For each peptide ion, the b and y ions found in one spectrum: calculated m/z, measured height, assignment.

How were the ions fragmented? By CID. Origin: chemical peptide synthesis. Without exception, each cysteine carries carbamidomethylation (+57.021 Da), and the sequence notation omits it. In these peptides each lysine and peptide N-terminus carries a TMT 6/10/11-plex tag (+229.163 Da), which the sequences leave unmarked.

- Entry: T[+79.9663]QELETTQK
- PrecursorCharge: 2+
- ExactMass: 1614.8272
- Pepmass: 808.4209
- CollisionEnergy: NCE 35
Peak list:
peak(376.276, 619) y1
peak(411.184, 669) b1
peak(418.240, 40) y5 2+
peak(504.334, 340) y2
peak(539.243, 120) b2
peak(603.332, 40) y8 2+
peak(605.382, 430) y3
peak(668.285, 689) b3
peak(706.430, 999) y4
peak(781.369, 430) b4
peak(835.472, 480) y5
peak(910.412, 370) b5
peak(948.556, 649) y6
peak(1011.460, 20) b6
peak(1077.599, 320) y7
peak(1112.507, 40) b7
peak(1205.657, 410) y8
peak(1240.566, 50) b8

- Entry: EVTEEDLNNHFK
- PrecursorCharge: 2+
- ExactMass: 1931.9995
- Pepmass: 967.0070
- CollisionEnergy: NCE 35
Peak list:
peak(359.213, 170) b1
peak(376.276, 210) y1
peak(458.281, 150) b2
peak(523.344, 330) y2
peak(559.329, 90) b3
peak(660.403, 240) y3
peak(687.846, 10) y9 2+
peak(688.371, 250) b4
peak(705.839, 50) b10 2+
peak(738.370, 30) y10 2+
peak(774.446, 160) y4
peak(779.373, 30) b11 2+
peak(787.904, 70) y11 2+
peak(817.414, 250) b5
peak(888.489, 490) y5
peak(932.441, 999) b6
peak(1001.573, 669) y6
peak(1045.525, 150) b7
peak(1116.600, 230) y7
peak(1159.568, 140) b8
peak(1245.642, 210) y8
peak(1273.611, 160) b9
peak(1374.685, 100) y9
peak(1410.670, 190) b10
peak(1475.733, 180) y10
peak(1557.738, 130) b11
peak(1574.801, 110) y11

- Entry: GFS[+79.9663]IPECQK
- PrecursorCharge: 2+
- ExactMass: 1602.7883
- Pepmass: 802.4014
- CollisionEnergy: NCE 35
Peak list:
peak(287.192, 20) b1
peak(376.276, 150) y1
peak(434.260, 80) b2
peak(445.734, 10) y5 2+
peak(502.276, 20) y6 2+
peak(504.334, 100) y2
peak(601.258, 10) b3
peak(659.309, 10) y8 2+
peak(664.365, 120) y3
peak(714.343, 40) b4
peak(793.408, 180) y4
peak(890.460, 999) y5
peak(940.438, 50) b6
peak(1003.544, 340) y6
peak(1100.469, 20) b7
peak(1170.543, 30) y7
peak(1228.527, 20) b8

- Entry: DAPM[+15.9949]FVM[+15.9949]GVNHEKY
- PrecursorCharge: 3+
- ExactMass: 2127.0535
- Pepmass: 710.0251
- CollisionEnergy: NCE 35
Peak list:
peak(345.197, 333) b1
peak(403.224, 333) y4 2+
peak(460.245, 333) y5 2+
peak(538.290, 333) y7 2+
peak(539.339, 999) y2
peak(611.808, 333) y8 2+
peak(660.322, 666) b4
peak(730.847, 333) b11 2+
peak(795.368, 333) b12 2+
peak(805.441, 666) y4
peak(807.391, 666) b5
peak(906.459, 333) b6
peak(919.484, 999) y5
peak(1075.573, 333) y7

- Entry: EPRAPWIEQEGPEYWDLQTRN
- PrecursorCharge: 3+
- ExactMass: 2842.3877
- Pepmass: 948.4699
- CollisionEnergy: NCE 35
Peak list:
peak(306.687, 10) b3 2+
peak(359.213, 110) b1
peak(390.210, 30) y3
peak(483.772, 40) b6 2+
peak(518.268, 40) y4
peak(540.314, 50) b7 2+
peak(604.835, 230) b8 2+
peak(612.367, 20) b3
peak(631.352, 300) y5
peak(661.312, 20) y10 2+
peak(668.864, 130) b9 2+
peak(683.404, 20) b4
peak(733.385, 500) b10 2+
peak(746.379, 80) y6
peak(761.896, 230) b11 2+
peak(810.423, 40) b12 2+
peak(818.374, 10) y13 2+
peak(874.944, 200) b13 2+
peak(932.458, 70) y7
peak(956.476, 100) b14 2+
peak(966.536, 30) b6
peak(1049.515, 90) b15 2+
peak(1079.620, 80) b7
peak(1081.003, 40) y17 2+
peak(1095.522, 130) y8
peak(1107.029, 999) b16 2+
peak(1116.521, 20) y18 2+
peak(1163.571, 40) b17 2+
peak(1208.662, 80) b8
peak(1224.564, 20) y9
peak(1227.600, 80) b18 2+
peak(1243.098, 330) y20 2+
peak(1278.124, 20) b19 2+
peak(1321.617, 80) y10
peak(1336.721, 80) b9
peak(1378.639, 180) y11
peak(1465.764, 50) b10
peak(1507.681, 30) y12
peak(1522.785, 40) b11
peak(1619.838, 30) b12
peak(1635.740, 20) y13
peak(1748.880, 10) b13
peak(1764.782, 10) y14

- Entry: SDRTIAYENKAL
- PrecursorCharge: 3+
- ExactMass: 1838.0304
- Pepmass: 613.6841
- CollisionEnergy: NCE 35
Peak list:
peak(203.139, 26) y2
peak(280.702, 26) y3 2+
peak(294.669, 145) b3 2+
peak(317.202, 53) b1
peak(337.724, 13) y4 2+
peak(345.193, 171) b4 2+
peak(402.245, 105) y5 2+
peak(432.229, 447) b2
peak(437.253, 210) b6 2+
peak(483.777, 79) y6 2+
peak(518.785, 276) b7 2+
peak(519.295, 197) y7 2+
peak(560.397, 762) y3
peak(575.837, 920) y8 2+
peak(583.306, 973) b8 2+
peak(588.330, 131) b3
peak(626.361, 53) y9 2+
peak(640.328, 289) b9 2+
peak(674.440, 736) y4
peak(689.378, 26) b4
peak(704.411, 999) y10 2+
peak(761.925, 197) y11 2+
peak(802.462, 92) b5
peak(803.482, 421) y5
peak(818.957, 118) b10 2+
peak(854.475, 53) b11 2+
peak(873.499, 92) b6
peak(966.546, 276) y6
peak(1036.562, 39) b7
peak(1037.583, 197) y7
peak(1150.667, 66) y8
peak(1165.605, 53) b8
peak(1251.715, 66) y9
peak(1279.648, 39) b9